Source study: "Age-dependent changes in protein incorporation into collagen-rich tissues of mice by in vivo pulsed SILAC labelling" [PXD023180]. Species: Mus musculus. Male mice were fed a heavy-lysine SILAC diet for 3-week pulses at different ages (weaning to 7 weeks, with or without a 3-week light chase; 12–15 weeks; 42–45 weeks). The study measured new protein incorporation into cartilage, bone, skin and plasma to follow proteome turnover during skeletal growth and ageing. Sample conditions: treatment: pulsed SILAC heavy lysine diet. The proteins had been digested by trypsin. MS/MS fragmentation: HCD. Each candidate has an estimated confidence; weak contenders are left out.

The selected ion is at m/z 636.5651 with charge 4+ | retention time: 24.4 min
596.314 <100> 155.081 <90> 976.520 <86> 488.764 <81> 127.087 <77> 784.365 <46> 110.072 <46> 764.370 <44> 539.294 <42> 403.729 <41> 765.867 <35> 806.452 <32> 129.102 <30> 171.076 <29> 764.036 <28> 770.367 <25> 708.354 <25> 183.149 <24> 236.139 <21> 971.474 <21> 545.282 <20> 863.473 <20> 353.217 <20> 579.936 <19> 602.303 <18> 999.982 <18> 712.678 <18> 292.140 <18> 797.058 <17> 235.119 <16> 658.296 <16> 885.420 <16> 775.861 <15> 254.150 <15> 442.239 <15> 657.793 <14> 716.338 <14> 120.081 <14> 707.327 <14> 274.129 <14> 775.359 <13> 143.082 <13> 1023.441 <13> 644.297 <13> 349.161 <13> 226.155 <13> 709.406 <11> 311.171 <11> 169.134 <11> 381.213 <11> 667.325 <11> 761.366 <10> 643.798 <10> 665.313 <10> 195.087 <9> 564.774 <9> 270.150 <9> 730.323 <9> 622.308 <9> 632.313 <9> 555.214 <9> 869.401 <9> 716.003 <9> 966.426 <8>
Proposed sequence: GPVGPHGP[Oxidation]P[Oxidation]GKDGTSGHP[Oxidation]GPIGPP[Oxidation]GPR (confidence 70%); alternatively anything else (confidence 30%)
Neutral mass: 2542.231 Da
Fragment assignments: 442.239 [y4] | 539.294 [y5] | 270.150 [y5^2] | 596.314 [y6] | 806.452 [y8] | 403.729 [y8^2] | 863.473 [y9] | 976.520 [y10] | 488.764 [y10^2] | 708.354 [y15^2] | 765.867 [y16^2] | 971.474 [y20^2] | 999.982 [y21^2] | 712.678 [y22^3] | 764.036 [y24^3] | 797.058 [y25^3] | 622.308 [y26^4] | 155.081 [b2] | 254.150 [b3] | 311.171 [b4] | 545.282 [b6] | 602.303 [b7] | 885.420 [b10] | 564.774 [b12^2] | 784.365 [b17^2] | 869.401 [b19^2] | 579.936 [b19^3] | 236.139 [b3-18] | 707.327 [b16-17^2] | 775.359 [b17-18^2] | 127.087 [a2] | 226.155 [a3] | 632.313 [parent-17^4] | 143.082 [GP[Oxidation]-28 internal] | 171.076 [GP[Oxidation] internal] | 195.087 [HG internal] | 235.119 [PH internal] | 292.140 [GPH internal] | 349.161 [GPHG internal] | 381.213 [P[Oxidation]GPI internal] | 110.072 [imm. H] | 764.370 [y24^3 iso1] | 775.861 [b17-18^2 iso1]